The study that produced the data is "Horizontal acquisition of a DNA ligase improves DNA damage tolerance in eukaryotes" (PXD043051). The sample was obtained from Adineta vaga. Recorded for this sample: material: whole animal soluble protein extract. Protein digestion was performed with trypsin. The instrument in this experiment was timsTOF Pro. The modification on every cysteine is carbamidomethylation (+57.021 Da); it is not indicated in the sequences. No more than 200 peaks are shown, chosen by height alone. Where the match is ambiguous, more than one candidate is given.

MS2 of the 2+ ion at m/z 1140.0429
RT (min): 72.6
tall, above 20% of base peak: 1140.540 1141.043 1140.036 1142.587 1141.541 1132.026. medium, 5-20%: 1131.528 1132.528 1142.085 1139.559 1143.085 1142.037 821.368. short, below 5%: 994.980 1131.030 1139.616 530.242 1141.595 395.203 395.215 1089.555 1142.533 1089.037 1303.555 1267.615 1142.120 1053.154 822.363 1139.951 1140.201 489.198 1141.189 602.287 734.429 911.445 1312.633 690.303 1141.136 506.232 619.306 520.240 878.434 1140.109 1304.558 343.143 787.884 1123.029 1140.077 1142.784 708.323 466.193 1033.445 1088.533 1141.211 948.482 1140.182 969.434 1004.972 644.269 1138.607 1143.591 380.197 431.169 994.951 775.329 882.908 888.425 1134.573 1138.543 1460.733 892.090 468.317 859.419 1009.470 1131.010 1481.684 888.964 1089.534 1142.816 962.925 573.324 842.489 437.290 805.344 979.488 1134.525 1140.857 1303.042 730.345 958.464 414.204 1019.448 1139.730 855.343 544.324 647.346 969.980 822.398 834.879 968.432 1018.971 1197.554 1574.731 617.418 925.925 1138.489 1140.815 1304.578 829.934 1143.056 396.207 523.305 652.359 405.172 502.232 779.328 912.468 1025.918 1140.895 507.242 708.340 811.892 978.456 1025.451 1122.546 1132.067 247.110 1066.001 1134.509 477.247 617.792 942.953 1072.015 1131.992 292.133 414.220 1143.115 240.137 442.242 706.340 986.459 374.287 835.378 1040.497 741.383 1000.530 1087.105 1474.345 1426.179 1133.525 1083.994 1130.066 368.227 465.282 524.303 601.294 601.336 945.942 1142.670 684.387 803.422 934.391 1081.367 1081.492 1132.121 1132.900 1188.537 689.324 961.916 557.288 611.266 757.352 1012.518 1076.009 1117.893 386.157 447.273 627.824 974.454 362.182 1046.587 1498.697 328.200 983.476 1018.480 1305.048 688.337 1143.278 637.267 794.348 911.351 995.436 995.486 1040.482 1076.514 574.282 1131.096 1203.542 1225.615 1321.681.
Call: QYVDLSDFGITEEMQKPAAH [fairly high]
Theoretical neutral mass: 2278.0576 Da | Mass error: +6.0 ppm | Matched intensity: 24% | Backbone bonds with an ion: 12 of 19 | Order not shown by the fragments: V3-D4, I10-T11, E13-Q15, P17-H20
Annotation: y4 at 395.20, y5 at 523.31, y8 at 911.45, y9 at 1040.48, y11^2 at 627.82, y19^2 at 1076.01, b2 at 292.13, b4 at 506.23, b5 at 619.31, b6 at 706.34, b7 at 821.37, b8 at 968.43, b9 at 1025.45, b16^2 at 942.95, y16-H2O^2 at 878.43, b4-NH3 at 489.20, b5-H2O at 601.29, b5-NH3 at 602.29, b6-H2O at 688.34, b6-NH3 at 689.32, b18-NH3^2 at 1018.48, parent-H2O^2 at 1131.03, parent-NH3^2 at 1131.53, parent^2 at 1140.04, y4+i at 396.21, b8+i at 969.43, y19^2+i at 1076.51, parent-NH3^2+i at 1132.03, parent-NH3^2+2i at 1132.53